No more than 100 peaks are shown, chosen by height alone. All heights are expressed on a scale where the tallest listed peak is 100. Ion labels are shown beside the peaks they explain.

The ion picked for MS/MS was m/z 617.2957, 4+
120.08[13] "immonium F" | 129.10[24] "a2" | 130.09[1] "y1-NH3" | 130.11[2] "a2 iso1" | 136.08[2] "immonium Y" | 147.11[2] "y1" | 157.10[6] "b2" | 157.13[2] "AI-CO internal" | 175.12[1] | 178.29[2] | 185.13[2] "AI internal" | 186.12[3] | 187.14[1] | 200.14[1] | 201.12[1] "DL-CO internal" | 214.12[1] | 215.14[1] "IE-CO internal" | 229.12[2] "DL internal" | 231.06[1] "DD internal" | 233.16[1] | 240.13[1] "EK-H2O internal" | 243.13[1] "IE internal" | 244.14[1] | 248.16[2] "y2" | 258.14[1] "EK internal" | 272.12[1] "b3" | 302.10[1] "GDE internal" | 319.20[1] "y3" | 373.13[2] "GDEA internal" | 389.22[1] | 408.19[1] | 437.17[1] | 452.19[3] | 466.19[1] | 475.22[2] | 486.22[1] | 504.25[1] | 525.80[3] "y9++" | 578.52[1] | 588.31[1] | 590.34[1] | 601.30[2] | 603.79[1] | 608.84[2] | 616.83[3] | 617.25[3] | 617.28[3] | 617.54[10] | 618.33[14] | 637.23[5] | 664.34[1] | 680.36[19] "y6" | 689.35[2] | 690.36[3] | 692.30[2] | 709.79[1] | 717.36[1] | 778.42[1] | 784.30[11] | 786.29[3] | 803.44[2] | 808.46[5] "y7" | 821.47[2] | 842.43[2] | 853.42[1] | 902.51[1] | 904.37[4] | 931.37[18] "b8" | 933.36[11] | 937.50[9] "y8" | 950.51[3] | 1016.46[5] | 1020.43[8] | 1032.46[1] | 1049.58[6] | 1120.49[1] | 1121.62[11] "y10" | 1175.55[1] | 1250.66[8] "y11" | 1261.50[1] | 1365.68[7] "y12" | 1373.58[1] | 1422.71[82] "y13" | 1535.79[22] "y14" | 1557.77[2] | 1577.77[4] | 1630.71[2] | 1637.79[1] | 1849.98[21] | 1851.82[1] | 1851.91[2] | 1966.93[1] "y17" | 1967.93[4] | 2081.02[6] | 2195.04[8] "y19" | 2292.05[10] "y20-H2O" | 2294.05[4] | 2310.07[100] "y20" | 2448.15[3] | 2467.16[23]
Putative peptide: GVDDLDFFIGDEAIEKPTYATK, carrying a sodium ion in place of a proton (+21.982 Da) at an undetermined site (0.90)
Source protein: Actin-related protein 3 (Actr3, Q99JY9)
Location: 54-75
Species: Mus musculus
Observed mass: 2465.154 Da

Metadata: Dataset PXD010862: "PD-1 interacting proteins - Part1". The sample analysed here came from Mus musculus. Sample details: material: CD4+ effector T cells; extract: Strep-Tactin affinity purification of PD-1 complexes. The digesting enzyme was trypsin. Run on Orbitrap Fusion Lumos. Note that fragments of known charge are reported as if singly charged.